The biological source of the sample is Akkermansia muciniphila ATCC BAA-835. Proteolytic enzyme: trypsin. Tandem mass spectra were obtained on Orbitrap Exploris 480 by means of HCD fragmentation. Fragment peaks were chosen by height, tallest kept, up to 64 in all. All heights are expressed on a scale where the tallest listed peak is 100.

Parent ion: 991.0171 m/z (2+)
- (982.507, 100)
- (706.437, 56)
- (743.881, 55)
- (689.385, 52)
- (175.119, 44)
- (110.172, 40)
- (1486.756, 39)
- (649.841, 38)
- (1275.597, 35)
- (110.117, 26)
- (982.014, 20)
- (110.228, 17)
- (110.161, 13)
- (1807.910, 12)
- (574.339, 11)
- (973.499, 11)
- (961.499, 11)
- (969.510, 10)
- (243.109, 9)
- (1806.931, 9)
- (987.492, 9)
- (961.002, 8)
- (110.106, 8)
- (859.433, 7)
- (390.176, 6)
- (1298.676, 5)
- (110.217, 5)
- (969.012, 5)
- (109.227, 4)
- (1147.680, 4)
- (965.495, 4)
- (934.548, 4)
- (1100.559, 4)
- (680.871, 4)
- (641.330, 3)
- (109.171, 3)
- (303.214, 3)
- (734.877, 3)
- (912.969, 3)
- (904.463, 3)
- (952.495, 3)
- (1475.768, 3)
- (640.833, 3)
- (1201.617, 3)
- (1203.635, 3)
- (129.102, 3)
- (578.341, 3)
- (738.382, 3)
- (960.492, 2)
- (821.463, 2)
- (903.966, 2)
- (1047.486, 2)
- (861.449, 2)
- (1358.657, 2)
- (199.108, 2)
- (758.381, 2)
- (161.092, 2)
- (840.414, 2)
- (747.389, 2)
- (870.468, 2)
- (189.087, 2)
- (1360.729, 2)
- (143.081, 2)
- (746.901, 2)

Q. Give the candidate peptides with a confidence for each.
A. NQFVDTEGRIDKFQKR, probability 99%

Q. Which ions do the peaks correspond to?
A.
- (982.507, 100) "precursor-17^2+"
- (706.437, 56) "y5"
- (743.881, 55) "?"
- (689.385, 52) "y11^2+"
- (175.119, 44) "y1"
- (110.172, 40) "?"
- (1486.756, 39) "?"
- (649.841, 38) "?"
- (1275.597, 35) "b11"
- (110.117, 26) "?"
- (982.014, 20) "precursor-18^2+"
- (110.228, 17) "?"
- (110.161, 13) "?"
- (1807.910, 12) "?"
- (574.339, 11) "y9^2+"
- (973.499, 11) "?"
- (961.499, 11) "?"
- (969.510, 10) "?"
- (243.109, 9) "b2"
- (1806.931, 9) "?"
- (987.492, 9) "?"
- (961.002, 8) "?"
- (110.106, 8) "?"
- (859.433, 7) "?"
- (390.176, 6) "b3"
- (1298.676, 5) "?"
- (110.217, 5) "?"
- (969.012, 5) "?"
- (109.227, 4) "?"
- (1147.680, 4) "y9"
- (965.495, 4) "?"
- (934.548, 4) "y7"
- (1100.559, 4) "?"
- (680.871, 4) "y11-17^2+"
- (641.330, 3) "?"
- (109.171, 3) "?"
- (303.214, 3) "y2"
- (734.877, 3) "?"
- (912.969, 3) "?"
- (904.463, 3) "b15^2+ isotope"
- (952.495, 3) "?"
- (1475.768, 3) "y12-17"
- (640.833, 3) "?"
- (1201.617, 3) "?"
- (1203.635, 3) "?"
- (129.102, 3) "?"
- (578.341, 3) "y4"
- (738.382, 3) "y12-17^2+"
- (960.492, 2) "?"
- (821.463, 2) "y6"
- (903.966, 2) "b15^2+"
- (1047.486, 2) "b9"
- (861.449, 2) "y14-17^2+"
- (1358.657, 2) "?"
- (199.108, 2) "?"
- (758.381, 2) "?"
- (161.092, 2) "?"
- (840.414, 2) "?"
- (747.389, 2) "?"
- (870.468, 2) "?"
- (189.087, 2) "?"
- (1360.729, 2) "y11-17"
- (143.081, 2) "?"
- (746.901, 2) "y12^2+"

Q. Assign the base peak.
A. m/z 982.507 is identified as precursor-17^2+, representing the whole peptide after loss of ammonia.

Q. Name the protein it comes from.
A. 50S ribosomal protein L31 (Amuc_1430, B2UKX9), residues 79 to 94.

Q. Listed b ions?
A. b2, b3, b9, b11 and b15.